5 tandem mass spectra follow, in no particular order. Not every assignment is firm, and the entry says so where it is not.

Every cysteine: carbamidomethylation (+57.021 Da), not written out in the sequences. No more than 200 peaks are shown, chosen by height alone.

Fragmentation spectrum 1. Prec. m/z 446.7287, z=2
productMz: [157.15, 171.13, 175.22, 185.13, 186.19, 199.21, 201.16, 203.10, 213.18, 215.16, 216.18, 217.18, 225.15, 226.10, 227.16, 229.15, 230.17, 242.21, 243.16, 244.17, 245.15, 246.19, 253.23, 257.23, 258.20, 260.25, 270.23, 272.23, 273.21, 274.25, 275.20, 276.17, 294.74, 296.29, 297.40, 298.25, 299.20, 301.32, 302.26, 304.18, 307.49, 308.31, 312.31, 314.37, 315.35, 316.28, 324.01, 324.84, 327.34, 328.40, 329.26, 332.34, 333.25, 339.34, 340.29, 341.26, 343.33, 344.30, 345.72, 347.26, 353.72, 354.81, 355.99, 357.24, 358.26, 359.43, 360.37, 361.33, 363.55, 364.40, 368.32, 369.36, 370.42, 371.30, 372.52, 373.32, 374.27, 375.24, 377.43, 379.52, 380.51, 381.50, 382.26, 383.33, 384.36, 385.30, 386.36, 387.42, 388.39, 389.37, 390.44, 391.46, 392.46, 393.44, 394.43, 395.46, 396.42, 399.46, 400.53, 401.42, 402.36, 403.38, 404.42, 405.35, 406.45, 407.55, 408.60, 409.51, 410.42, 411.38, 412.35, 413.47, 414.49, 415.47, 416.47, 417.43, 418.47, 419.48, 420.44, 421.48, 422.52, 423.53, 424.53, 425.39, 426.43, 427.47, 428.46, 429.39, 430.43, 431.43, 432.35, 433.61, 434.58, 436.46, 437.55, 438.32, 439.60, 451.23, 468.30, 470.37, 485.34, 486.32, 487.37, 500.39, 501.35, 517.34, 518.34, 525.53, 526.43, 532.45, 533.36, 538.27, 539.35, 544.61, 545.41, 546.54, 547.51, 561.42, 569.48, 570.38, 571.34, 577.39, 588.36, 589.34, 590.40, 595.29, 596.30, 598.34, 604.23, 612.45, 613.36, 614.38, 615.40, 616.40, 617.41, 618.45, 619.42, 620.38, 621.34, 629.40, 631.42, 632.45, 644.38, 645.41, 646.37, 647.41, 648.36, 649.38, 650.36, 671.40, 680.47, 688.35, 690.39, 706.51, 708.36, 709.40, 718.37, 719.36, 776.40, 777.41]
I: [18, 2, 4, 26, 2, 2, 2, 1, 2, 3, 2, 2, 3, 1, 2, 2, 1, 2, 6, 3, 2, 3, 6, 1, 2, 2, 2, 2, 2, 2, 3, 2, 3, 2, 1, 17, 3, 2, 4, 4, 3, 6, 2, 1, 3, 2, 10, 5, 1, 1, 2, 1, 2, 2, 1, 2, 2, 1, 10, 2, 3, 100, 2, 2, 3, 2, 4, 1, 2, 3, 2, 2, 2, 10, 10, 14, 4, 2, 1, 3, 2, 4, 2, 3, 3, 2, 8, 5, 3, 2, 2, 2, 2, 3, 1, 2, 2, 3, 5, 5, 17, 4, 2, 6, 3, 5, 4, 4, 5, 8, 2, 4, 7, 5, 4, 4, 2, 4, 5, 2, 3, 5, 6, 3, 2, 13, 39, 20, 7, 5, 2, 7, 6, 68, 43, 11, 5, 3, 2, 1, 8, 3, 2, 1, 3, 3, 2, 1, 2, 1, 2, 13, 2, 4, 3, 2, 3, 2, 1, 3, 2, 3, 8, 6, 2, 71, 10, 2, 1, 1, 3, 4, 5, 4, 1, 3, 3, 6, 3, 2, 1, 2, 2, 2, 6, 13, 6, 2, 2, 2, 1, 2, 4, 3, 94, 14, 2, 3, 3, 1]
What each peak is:
mz,ion
157.15,a2 or y1-H2O
175.22,y1
185.13,b2
298.25,b3
304.18,y2
345.72,y6-H2O²⁺
354.81,y6²⁺
402.36,y7-H2O²⁺
451.23,y3
538.27,y4
539.35,y4 13C
595.29,y5
596.30,y5 13C
708.36,y6
709.40,y6 13C
Sequence: AILGSM[+15.9949]ER - good, 95%
Mods: oxidation on M6
Chemical formula: C36H65N11O13S
Bonds covered: 6 of 7
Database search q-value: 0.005

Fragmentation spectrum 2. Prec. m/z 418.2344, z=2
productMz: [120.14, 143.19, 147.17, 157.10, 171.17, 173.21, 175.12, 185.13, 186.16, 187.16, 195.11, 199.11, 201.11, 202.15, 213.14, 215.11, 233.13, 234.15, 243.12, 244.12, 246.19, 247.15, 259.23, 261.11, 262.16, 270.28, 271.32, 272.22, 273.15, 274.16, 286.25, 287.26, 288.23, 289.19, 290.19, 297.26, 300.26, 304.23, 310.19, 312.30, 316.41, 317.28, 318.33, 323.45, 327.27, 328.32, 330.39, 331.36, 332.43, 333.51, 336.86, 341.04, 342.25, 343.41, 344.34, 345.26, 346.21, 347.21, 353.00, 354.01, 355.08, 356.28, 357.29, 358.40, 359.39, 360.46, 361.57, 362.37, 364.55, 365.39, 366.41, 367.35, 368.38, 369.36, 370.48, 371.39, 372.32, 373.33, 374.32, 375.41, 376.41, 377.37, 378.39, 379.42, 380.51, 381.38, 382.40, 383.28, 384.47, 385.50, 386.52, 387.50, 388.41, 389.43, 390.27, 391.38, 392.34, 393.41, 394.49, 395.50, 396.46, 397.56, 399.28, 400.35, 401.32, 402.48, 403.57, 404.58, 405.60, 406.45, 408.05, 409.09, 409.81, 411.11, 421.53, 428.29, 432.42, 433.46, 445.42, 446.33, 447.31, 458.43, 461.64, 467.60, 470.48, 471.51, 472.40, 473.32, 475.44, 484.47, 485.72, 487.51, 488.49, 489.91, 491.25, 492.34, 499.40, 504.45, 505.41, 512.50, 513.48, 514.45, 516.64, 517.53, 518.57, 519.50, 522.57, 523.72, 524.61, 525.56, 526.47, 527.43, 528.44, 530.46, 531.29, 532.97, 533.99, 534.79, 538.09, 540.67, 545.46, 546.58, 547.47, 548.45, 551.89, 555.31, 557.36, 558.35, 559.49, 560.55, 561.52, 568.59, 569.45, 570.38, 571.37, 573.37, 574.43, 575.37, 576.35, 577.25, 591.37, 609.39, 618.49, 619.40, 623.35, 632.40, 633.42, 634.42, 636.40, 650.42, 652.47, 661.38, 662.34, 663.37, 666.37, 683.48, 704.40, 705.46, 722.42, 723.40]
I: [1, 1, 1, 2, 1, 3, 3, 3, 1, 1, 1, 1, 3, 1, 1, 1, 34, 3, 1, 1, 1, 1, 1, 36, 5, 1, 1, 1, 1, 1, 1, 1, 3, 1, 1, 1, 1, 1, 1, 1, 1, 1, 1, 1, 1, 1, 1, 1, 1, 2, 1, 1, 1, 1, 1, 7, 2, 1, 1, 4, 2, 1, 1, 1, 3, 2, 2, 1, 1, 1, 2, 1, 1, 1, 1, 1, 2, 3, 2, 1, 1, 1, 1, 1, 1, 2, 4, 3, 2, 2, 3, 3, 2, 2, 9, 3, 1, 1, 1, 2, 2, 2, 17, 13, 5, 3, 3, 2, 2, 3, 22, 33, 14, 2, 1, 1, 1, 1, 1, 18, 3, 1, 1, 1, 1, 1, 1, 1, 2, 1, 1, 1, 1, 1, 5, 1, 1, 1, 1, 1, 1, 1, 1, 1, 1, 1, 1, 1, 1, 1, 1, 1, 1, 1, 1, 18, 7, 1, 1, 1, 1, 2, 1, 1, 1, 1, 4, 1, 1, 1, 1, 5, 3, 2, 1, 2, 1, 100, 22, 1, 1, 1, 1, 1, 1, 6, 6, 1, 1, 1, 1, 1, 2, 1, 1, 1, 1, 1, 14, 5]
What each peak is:
mz,ion
175.12,y1
233.13,a2
261.11,b2
288.23,y2
345.26,y3
372.32,b3-H2O
390.27,b3
391.38,b3 13C
409.09,precursor-H2O²⁺
446.33,y4
447.31,y4 13C
491.25,b4
492.34,b4 13C
557.36,y5-H2O
558.35,y5-H2O 13C
575.37,y5
576.35,y5 13C
722.42,y6
723.40,y6 13C
Sequence: IFETGLR - good, 95%
Mods: none
Chemical formula: C38H62N10O11
Bonds covered: 6 of 6
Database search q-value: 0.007

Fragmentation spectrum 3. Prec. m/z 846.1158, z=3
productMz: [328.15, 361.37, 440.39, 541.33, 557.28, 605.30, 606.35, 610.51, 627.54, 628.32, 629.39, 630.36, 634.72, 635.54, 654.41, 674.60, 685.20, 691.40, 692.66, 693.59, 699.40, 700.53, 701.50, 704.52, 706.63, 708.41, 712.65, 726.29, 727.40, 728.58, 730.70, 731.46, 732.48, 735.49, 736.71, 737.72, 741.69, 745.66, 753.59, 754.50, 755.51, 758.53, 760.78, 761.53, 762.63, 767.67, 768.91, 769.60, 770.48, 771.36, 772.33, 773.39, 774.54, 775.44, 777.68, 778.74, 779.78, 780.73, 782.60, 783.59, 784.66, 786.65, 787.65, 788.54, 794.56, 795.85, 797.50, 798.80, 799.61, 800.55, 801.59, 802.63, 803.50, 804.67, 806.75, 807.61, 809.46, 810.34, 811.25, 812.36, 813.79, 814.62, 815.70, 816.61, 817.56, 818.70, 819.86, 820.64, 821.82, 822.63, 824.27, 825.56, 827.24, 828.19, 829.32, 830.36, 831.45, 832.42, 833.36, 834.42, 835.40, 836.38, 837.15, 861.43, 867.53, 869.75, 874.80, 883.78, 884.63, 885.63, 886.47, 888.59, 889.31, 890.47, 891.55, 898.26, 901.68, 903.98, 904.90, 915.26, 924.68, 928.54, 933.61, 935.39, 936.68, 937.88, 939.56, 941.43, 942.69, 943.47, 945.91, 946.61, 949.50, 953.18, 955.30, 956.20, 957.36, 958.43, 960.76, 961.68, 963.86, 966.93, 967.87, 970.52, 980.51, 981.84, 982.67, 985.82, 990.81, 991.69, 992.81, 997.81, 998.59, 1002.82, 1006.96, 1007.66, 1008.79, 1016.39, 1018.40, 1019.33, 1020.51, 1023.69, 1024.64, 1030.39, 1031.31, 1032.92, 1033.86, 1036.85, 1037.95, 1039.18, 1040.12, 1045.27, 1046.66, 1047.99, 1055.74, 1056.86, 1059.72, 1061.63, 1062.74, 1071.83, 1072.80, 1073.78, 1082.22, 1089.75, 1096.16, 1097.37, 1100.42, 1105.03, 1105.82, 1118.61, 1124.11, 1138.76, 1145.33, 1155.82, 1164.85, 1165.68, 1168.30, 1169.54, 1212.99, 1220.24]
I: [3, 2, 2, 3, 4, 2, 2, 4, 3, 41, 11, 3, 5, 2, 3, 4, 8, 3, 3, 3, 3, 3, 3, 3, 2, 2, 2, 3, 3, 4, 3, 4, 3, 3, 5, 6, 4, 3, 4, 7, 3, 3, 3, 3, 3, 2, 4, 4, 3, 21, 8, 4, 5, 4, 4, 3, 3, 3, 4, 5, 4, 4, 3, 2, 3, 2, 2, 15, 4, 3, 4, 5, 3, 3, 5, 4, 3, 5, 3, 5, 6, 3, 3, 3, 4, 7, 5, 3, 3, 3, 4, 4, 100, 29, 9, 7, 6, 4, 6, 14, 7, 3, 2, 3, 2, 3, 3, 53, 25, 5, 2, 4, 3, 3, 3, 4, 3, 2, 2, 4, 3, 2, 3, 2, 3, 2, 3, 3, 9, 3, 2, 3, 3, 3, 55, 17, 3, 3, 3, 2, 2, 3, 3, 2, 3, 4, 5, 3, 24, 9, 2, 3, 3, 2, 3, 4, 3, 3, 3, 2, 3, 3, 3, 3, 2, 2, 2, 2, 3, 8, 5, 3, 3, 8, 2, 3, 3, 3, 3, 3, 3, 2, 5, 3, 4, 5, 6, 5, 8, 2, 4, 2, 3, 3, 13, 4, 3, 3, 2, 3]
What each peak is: -
Sequence: not identified

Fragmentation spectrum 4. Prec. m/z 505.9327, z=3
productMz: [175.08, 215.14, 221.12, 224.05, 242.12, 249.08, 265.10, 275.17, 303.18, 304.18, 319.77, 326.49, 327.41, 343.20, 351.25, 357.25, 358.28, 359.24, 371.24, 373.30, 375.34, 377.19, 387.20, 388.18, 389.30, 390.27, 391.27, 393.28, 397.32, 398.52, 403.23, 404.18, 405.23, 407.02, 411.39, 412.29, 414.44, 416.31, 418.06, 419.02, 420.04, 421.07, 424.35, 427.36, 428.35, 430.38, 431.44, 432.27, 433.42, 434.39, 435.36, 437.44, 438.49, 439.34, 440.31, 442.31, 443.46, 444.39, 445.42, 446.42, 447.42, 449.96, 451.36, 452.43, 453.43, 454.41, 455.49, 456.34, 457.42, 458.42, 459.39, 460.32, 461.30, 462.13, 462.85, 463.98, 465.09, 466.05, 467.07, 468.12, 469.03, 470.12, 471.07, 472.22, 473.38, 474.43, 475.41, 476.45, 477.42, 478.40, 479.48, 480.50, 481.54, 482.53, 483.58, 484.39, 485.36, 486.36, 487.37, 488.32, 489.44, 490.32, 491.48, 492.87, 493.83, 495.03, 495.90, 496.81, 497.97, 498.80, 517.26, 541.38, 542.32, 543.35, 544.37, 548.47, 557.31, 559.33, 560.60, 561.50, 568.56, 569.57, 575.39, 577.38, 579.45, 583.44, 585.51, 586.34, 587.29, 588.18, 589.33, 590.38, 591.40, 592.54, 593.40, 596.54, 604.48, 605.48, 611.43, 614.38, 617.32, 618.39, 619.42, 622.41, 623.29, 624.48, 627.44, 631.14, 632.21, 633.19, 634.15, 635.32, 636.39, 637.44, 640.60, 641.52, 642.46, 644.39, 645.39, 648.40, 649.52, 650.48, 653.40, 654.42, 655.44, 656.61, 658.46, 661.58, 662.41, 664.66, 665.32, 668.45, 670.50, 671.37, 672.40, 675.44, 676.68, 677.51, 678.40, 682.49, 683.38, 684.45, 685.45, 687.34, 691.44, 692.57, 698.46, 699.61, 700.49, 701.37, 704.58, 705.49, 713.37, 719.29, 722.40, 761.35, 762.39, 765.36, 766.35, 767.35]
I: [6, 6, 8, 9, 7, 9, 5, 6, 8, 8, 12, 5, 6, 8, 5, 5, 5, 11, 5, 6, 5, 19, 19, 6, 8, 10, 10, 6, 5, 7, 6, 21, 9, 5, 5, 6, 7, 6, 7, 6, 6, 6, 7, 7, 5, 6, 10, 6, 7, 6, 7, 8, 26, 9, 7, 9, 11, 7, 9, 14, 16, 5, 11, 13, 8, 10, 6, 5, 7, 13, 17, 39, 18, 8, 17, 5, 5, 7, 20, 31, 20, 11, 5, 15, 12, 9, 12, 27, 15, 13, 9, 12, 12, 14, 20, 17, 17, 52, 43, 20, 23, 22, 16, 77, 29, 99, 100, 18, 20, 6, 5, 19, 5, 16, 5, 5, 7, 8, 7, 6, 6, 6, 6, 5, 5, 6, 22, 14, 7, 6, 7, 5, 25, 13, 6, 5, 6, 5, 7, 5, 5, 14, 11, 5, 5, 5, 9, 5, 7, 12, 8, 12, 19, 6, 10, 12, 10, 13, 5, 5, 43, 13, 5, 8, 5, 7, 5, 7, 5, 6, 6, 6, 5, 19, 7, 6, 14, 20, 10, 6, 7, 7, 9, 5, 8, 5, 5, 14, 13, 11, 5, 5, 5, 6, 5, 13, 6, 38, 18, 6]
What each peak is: -
Sequence: no peptide assigned

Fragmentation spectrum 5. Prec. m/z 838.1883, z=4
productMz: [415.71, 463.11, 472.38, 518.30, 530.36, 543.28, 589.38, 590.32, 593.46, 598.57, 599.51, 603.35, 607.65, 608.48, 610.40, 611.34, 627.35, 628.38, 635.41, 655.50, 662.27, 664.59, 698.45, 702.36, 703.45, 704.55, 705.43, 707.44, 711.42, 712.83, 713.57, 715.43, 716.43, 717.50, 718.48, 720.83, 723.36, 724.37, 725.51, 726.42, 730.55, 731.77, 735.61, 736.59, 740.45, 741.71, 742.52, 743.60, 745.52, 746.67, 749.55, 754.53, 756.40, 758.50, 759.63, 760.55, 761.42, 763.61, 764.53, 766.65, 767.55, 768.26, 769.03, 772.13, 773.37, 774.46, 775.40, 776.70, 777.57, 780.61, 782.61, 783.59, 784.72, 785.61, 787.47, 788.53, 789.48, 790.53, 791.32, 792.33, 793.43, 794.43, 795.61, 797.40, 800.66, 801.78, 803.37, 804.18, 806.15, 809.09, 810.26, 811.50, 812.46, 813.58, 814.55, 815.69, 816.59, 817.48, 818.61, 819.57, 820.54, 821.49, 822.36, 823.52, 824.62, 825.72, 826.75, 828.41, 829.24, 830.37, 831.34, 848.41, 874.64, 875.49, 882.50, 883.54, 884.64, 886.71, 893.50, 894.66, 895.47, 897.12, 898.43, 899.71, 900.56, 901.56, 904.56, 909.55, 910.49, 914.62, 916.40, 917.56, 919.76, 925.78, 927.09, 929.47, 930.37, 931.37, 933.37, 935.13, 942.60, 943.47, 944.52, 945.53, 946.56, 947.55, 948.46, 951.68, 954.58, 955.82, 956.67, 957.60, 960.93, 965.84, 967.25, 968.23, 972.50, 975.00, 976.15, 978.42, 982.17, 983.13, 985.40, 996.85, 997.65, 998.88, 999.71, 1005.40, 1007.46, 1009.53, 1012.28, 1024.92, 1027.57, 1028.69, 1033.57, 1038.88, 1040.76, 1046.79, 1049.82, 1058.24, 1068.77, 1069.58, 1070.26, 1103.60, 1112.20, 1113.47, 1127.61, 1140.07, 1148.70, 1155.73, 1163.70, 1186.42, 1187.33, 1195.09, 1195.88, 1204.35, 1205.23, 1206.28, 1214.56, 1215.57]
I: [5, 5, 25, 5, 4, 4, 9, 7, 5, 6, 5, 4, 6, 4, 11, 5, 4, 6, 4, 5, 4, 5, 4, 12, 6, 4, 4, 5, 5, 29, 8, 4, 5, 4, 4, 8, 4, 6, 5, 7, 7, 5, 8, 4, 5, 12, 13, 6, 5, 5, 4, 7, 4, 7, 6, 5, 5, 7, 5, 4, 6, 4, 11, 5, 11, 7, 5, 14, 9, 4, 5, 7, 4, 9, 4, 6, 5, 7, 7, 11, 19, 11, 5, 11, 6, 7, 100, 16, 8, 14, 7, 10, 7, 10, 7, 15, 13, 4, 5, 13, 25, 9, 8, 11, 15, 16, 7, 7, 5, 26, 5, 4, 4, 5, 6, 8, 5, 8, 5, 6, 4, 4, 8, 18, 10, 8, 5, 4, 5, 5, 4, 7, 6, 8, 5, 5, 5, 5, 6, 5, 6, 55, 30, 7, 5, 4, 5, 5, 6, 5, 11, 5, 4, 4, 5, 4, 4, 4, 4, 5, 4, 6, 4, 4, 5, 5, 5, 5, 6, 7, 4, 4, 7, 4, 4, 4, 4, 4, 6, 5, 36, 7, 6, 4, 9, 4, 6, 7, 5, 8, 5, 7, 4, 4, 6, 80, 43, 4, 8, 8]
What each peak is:
mz,ion
472.38,b8²⁺
589.38,b5
702.36,b6
703.45,b6 13C
712.83,y19³⁺
803.37,y22³⁺
824.62,b15-H2O²⁺
830.37,b7
831.34,b7 13C
848.41,y8
899.71,y16²⁺
943.47,b8
944.52,b8 13C
1068.77,y19²⁺
1112.20,y20²⁺
1127.61,b10
1155.73,y21²⁺
1204.35,y22²⁺
1214.56,b11
1215.57,b11 13C
Sequence: DRSTELQLPSSPQLITTPTLWHLGTPFEGK - good, 90%
Mods: none
Chemical formula: C151H237N39O47
Bonds covered: 9 of 29
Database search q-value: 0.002

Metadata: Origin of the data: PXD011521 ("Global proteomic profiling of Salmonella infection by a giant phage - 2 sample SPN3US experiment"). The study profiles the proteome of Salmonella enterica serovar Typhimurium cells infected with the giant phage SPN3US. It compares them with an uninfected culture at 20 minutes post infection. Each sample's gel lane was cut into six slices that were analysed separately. Cleavage enzyme: trypsin. Measured on LTQ Orbitrap Velos. The fragment scans are low resolution (about ±0.5 m/z).